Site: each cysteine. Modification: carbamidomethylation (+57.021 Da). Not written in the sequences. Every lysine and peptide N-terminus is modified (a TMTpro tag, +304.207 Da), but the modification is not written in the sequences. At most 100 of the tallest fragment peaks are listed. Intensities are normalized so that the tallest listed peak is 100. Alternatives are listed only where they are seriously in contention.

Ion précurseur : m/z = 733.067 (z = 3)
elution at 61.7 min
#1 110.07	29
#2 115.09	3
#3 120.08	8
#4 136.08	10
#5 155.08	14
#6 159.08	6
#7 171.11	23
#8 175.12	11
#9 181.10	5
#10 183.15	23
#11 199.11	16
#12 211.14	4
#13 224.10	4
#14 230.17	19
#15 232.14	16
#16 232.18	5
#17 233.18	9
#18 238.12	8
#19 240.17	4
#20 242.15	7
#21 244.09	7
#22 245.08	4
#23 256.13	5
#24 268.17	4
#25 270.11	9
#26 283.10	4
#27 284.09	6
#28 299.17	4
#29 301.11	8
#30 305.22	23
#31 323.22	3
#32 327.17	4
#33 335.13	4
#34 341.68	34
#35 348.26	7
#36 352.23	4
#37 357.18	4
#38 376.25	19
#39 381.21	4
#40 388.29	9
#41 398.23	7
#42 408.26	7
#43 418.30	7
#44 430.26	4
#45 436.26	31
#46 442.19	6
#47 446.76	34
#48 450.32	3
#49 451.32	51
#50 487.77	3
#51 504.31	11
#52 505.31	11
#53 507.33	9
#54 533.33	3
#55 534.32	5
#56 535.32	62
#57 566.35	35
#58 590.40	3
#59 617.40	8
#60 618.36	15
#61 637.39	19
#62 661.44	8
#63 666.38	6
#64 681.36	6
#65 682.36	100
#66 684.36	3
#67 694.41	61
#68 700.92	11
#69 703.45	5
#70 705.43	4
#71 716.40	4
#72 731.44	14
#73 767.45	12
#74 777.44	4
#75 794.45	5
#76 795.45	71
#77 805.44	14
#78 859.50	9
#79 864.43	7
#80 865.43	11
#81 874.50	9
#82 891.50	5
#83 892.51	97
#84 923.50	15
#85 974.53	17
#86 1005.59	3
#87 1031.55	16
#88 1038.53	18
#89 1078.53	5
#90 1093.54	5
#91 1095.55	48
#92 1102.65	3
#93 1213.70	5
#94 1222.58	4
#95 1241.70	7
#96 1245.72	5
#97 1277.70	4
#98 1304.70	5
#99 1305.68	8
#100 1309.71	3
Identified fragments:
- y1, 451.32
- y2, 566.35
- y3, 637.39
- y4, 694.41
- y5^2+, 398.23
- y6, 892.51
- y6^2+, 446.76
- y7, 1005.59
- y8, 1102.65
- b1, 436.26
- b2, 535.32
- b3, 682.36
- b4, 795.45
- b5, 923.50
- b6, 1038.53
- b7, 1095.55
- b9, 1305.68
- y6-H2O, 874.50
- b3-CH4SO, 618.36
- b4-CH4SO, 731.44
- b5-CH4SO, 859.50
- b6-CH4SO, 974.53
- b7-CH4SO, 1031.55
- b7-NH3, 1078.53
- b9-CH4SO, 1241.70
- a1, 408.26
- a2, 507.33
- a4, 767.45
- a9, 1277.70
- GP internal, 155.08
- TG internal, 159.08
- PT-CO internal, 171.11
- PT-H2O internal, 181.10
- PL-CO internal, 183.15
- PT internal, 199.11
- PL internal, 211.14
- PTG-H2O internal, 238.12
- IQ internal, 242.15
- QD internal, 244.09
- PTG internal, 256.13
- GPL internal, 268.17
- DGP internal, 270.11
- QDG internal, 301.11
- PTGA internal, 327.17
- IQD internal, 357.18
- PTGAD internal, 442.19
- whole tag, 305.22
ID: MVM(+15.99)IQDGPLPTGADK 0.99
Mods: oxidation on M3
Theoretical neutral mass: 2196.1780 Da
Explained intensity: 71%
Backbone bonds with an ion: 14 of 14
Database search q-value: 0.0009
Protein: Far upstream element-binding protein 3 (FUBP3, Q96I24)
Position in protein: 196-210
Species: Homo sapiens

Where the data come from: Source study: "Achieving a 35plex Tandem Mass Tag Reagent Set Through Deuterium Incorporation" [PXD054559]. The origin of the sample is Homo sapiens. Sample details: material: cells. Proteolysis: trypsin. Fragmentation was done with HCD.